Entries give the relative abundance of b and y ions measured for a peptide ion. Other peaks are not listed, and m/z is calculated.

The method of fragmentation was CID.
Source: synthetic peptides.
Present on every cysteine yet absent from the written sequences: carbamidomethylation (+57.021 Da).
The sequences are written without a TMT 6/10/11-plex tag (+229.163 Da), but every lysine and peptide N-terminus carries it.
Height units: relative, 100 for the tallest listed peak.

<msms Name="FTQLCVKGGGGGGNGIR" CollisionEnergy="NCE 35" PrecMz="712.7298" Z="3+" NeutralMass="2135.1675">
<mz>696.91 880.48 981.54 668.40 896.48 801.40 687.35 924.99 573.31 230.14 579.83 606.34 829.95 629.36 725.42 765.92 377.24 719.43 744.37 839.46 879.46 478.29 753.93 516.29 978.53 345.22 630.33 782.44 810.95 1158.65 288.20 315.67 344.18 372.69 459.27 1417.75</mz>
<intensity>100 38 35 24 23 18 16 15 14 13 13 12 12 9 9 8 7 6 6 6 6 5 5 4 4 3 3 3 3 3 2 2 2 1 1 1</intensity>
<annotation>"b8++" "y16++" "b16++" "b7++" "b14++" "y10+" "y8+" "b15++" "y6+" "y4++" "y11++" "b3+" "y15++" "y12++" "b9++" "y14++" "b1+" "b4+" "y9+" "b13++" "b5+" "b2+" "b10++" "y5+" "b6+" "y3+" "y7+" "b11++" "b12++" "y11+" "y2+" "y7++" "y8++" "y9++" "y4+" "y13+"</annotation>
</msms>

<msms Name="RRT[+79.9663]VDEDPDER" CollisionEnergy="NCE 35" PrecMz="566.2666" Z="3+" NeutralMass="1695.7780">
<mz>533.77 697.32 304.16 591.28 516.24 542.37 469.24 175.12 760.31 761.84</mz>
<intensity>100 23 15 13 11 10 3 1 1 1</intensity>
<annotation>"b6++" "b9++" "y2+" "b7++" "y4+" "b2+" "b5++" "y1+" "y6+" "b10++"</annotation>
</msms>

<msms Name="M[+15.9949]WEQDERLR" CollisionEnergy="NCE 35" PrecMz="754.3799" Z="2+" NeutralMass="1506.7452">
<mz>573.35 935.41 692.33 444.30 667.32 816.43 1064.46 288.20 688.37 566.28 820.39 1131.55 1333.64</mz>
<intensity>100 78 56 22 22 17 17 11 11 6 6 6 6</intensity>
<annotation>"y4+" "b5+" "b3+" "y3+" "b8++" "y6+" "b6+" "y2+" "y5+" "y8++" "b4+" "y8+" "b8+"</annotation>
</msms>

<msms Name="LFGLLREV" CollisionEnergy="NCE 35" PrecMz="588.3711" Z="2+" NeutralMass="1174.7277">
<mz>529.83 833.49 465.31 660.43 343.25 516.31 773.51 686.42 315.20 490.32 547.34 343.71 403.23 629.40</mz>
<intensity>100 100 96 78 70 70 52 41 30 30 22 11 7 4</intensity>
<annotation>"b7++" "y7+" "b6++" "b4+" "b1+" "y4+" "b5+" "y6+" "y5++" "b2+" "b3+" "y6++" "y3+" "y5+"</annotation>
</msms>

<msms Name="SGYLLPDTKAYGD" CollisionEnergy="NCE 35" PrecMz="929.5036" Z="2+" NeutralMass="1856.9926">
<mz>1095.55 763.46 883.47 650.37 975.53 834.47 537.29 717.42 862.98 1208.64 752.94 782.42 1321.72 742.90 998.50 374.22 860.51 1076.58 1541.80 317.20 661.36 771.41 548.28 604.82 1484.78 442.24 499.75 1433.84</mz>
<intensity>100 80 67 63 45 35 34 27 26 24 20 16 11 9 7 5 5 4 4 3 3 3 2 2 2 1 1 1</intensity>
<annotation>"y8+" "b5+" "y6+" "b4+" "b7+" "b11++" "b3+" "b9++" "b12++" "y9+" "b10++" "y5+" "y10+" "y11++" "y7+" "b2+" "b6+" "b8+" "y12+" "b1+" "y10++" "y12++" "y8++" "y9++" "y11+" "y6++" "y7++" "b9+"</annotation>
</msms>

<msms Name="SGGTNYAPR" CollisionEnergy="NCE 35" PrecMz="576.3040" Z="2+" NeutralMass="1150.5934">
<mz>880.44 646.34 809.40 835.41 532.29 272.17 506.27 778.38 977.49 317.20 620.32 431.25 175.12 343.21 374.22 721.36 418.21 253.64</mz>
<intensity>100 50 44 30 18 14 12 11 11 10 9 7 6 6 6 5 2 1</intensity>
<annotation>"b7+" "b5+" "b6+" "y8+" "b4+" "y2+" "y4+" "y7+" "b8+" "b1+" "y5+" "b3+" "y1+" "y3+" "b2+" "y6+" "y8++" "y4++"</annotation>
</msms>

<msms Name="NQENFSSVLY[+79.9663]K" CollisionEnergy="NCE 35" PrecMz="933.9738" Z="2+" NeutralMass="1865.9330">
<mz>862.43 732.39 376.28 601.31 715.36 1005.52 619.31 918.49 1248.64 1135.56 1266.63 1491.67 831.46 949.46 1036.49 1152.59 344.21 472.27 1523.73 1395.68 698.34 762.37</mz>
<intensity>100 91 87 79 70 70 69 68 66 56 55 47 43 42 40 37 34 34 15 9 8 3</intensity>
<annotation>"b5+" "y3+" "y1+" "b3+" "b4+" "y6+" "y2+" "y5+" "b9+" "b8+" "y8+" "b10+" "y4+" "b6+" "b7+" "y7+" "b1+" "b2+" "y10+" "y9+" "y9++" "y10++"</annotation>
</msms>

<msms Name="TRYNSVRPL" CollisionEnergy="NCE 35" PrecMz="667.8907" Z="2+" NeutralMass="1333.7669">
<mz>553.82 650.38 602.34 848.46 950.53 229.15 487.32 571.36 475.77 484.32 426.23 685.40 764.43 502.79 851.46 1106.63 331.22 385.26</mz>
<intensity>100 27 20 12 10 6 6 6 5 5 4 4 4 2 2 2 1 1</intensity>
<annotation>"b7++" "b3+" "b8++" "y7+" "b6+" "y2+" "b2+" "y5+" "b6++" "y4+" "b5++" "y6+" "b4+" "y8++" "b5+" "b7+" "b1+" "y3+"</annotation>
</msms>

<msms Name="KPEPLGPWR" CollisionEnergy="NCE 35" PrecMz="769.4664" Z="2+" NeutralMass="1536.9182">
<mz>725.41 951.50 587.43 813.52 682.41 1023.66 1363.81 1080.68 515.27 512.33 540.84 684.48 455.79 458.25 589.37 628.36 854.45</mz>
<intensity>100 91 80 66 12 9 9 8 7 5 5 4 3 3 3 1 1</intensity>
<annotation>"y6+" "y8+" "b1+" "b3+" "b8++" "b5+" "b8+" "b6+" "y4+" "b5++" "b6++" "b2+" "b4++" "y3+" "b7++" "y5+" "y7+"</annotation>
</msms>

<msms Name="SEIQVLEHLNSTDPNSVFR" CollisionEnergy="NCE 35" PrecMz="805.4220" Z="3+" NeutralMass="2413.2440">
<mz>719.38 848.44 1028.58 786.46 1136.53 639.87 696.89 687.39 899.54 740.40 1022.49 790.93 1120.57 1249.62 693.84 935.46 559.33 834.41 446.24 928.47 985.01 1386.68 622.33 864.44 896.97 953.99 997.51 1165.64 322.19 814.90 1047.04 1049.53 317.20 421.26 508.29 511.75 1278.73 1515.72</mz>
<intensity>100 60 38 36 36 30 22 16 16 14 14 13 13 13 11 11 9 9 4 4 4 4 3 3 3 3 3 3 2 2 2 2 1 1 1 1 1 1</intensity>
<annotation>"y6+" "b13++" "b7+" "b5+" "y10+" "b9++" "b10++" "b4+" "b6+" "b11++" "y9+" "b12++" "b18++" "y11+" "y12++" "y8+" "b3+" "y7+" "b2+" "y16++" "y17++" "y12+" "y5+" "y15++" "b14++" "b15++" "b16++" "b8+" "y2+" "y14++" "b17++" "y18++" "b1+" "y3+" "y4+" "y9++" "b9+" "y13+"</annotation>
</msms>

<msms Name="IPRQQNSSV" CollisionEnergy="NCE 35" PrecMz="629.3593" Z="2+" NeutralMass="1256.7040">
<mz>915.46 343.25 570.82 527.30 483.79 596.41 426.77 852.53 362.74 458.24 534.25 724.47 966.57 205.12 662.31 818.41 1053.60</mz>
<intensity>100 41 18 17 11 7 3 3 2 2 2 2 2 1 1 1 1</intensity>
<annotation>"y8+" "b1+" "b8++" "b7++" "b6++" "b3+" "b5++" "b5+" "b4++" "y8++" "y5+" "b4+" "b6+" "y2+" "y6+" "y7+" "b7+"</annotation>
</msms>

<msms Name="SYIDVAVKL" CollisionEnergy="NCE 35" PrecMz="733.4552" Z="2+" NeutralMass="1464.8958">
<mz>708.38 667.91 758.53 659.47 873.56 489.36 878.48 480.27 588.43 807.45 977.55 593.35 986.64 1149.71 317.20</mz>
<intensity>100 95 76 33 33 32 27 23 21 21 20 19 18 12 11</intensity>
<annotation>"b4+" "b8++" "y5+" "y4+" "y6+" "y2+" "b6+" "b2+" "y3+" "b5+" "b7+" "b3+" "y7+" "y8+" "b1+"</annotation>
</msms>

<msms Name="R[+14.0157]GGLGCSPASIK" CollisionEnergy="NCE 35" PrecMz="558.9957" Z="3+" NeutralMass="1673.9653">
<mz>550.30 744.48 466.25 576.39 376.28 489.36 593.81 372.74 647.43 422.74 457.31 514.33 609.84 931.50 627.41 650.36 524.79 342.72 496.28 400.29 416.26 638.35 831.51 288.70 844.47 229.16 684.44 257.67 581.33 245.18 314.21 324.22 1099.59 188.64 1048.57 1186.62</mz>
<intensity>100 91 77 66 62 44 42 37 33 31 31 26 26 24 20 20 16 15 14 13 11 10 10 9 7 6 6 4 4 2 2 2 2 1 1 1</intensity>
<annotation>"b9++" "y5+" "b7++" "y3+" "y1+" "y2+" "b10++" "y5++" "y4+" "b6++" "b2+" "b3+" "y10++" "b7+" "b4+" "b11++" "y8++" "b5++" "y7++" "b1+" "y6++" "y11++" "y6+" "y3++" "b6+" "b2++" "b5+" "b3++" "y9++" "y2++" "b4++" "y4++" "b9+" "y1++" "y8+" "b10+"</annotation>
</msms>

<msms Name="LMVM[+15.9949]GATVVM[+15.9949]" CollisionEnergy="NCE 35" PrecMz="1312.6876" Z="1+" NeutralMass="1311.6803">
<mz>1147.64 1048.57 949.50 848.46 573.36 720.40 777.42 474.29 970.44 740.33</mz>
<intensity>100 48 17 14 7 6 4 3 2 1</intensity>
<annotation>"b9+" "b8+" "b7+" "b6+" "b3+" "b4+" "b5+" "b2+" "y9+" "y7+"</annotation>
</msms>